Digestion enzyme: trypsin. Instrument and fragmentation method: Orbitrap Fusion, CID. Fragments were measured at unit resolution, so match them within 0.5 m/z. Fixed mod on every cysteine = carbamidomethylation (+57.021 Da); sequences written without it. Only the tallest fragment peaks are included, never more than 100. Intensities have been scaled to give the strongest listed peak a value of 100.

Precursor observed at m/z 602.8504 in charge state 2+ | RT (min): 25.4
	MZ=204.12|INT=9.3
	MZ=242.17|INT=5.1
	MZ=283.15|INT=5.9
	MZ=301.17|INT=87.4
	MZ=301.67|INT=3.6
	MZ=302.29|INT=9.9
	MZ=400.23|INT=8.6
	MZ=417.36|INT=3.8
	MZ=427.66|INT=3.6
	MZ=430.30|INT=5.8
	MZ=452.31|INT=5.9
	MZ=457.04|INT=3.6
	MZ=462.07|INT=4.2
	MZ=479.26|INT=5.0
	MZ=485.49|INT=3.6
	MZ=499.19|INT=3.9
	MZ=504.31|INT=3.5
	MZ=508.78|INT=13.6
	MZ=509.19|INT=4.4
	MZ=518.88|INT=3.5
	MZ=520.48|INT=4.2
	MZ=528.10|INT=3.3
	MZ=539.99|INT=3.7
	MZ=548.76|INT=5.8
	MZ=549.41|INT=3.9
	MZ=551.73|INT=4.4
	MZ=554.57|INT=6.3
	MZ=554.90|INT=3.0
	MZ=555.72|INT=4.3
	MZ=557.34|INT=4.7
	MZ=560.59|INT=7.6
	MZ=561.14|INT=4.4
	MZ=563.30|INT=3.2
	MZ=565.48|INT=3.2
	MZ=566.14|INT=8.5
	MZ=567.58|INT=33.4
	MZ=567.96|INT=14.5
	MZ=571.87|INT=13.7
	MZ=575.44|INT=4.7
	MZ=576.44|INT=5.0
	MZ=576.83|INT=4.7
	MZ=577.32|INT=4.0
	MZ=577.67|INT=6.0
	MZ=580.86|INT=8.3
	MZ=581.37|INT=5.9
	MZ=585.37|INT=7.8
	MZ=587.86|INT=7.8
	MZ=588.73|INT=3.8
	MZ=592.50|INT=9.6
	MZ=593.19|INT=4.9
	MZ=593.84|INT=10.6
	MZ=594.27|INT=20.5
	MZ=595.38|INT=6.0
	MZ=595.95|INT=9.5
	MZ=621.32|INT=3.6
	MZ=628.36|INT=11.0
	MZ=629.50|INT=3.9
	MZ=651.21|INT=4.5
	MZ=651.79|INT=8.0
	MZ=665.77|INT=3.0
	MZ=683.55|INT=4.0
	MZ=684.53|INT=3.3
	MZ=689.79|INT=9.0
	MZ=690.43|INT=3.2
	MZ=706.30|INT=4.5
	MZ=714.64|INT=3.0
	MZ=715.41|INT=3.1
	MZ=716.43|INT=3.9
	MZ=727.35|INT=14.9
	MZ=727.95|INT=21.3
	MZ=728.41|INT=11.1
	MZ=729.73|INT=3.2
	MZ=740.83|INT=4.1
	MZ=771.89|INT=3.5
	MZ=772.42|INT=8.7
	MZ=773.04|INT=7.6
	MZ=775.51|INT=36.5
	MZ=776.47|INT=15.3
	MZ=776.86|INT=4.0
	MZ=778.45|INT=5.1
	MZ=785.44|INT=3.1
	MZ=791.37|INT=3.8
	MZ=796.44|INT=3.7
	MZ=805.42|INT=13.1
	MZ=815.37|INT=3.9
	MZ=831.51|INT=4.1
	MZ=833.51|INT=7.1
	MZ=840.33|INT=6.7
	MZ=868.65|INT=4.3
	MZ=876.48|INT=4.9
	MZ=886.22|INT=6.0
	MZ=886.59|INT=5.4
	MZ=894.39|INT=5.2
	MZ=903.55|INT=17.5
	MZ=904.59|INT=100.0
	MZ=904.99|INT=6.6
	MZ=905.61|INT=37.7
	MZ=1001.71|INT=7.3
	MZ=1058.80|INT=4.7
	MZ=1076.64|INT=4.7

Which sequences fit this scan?
#1 TSIKFEVVPGK (prob. 99%)

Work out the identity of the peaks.
904.59 b8; 301.17 y3; 775.51 y7; 903.55 y8; 776.47 y7 M+1; 508.78 y9^2+; 805.42 b7; 628.36 y6; 593.84 precursor-18^2+; 204.12 y2; 400.23 y4; 283.15 y3-18; 430.30 b4; 706.30 b6; 629.50 y6 M+1

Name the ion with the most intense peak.
The signal at m/z 904.59 is annotated b8: the first 8 residues (TSIKFEVV), charge 1+.

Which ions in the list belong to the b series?
b4, b6, b7 and b8.

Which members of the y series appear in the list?
y2, y3, y4, y6, y7, y8 and y9.

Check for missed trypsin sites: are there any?
The peptide has 1, after K4.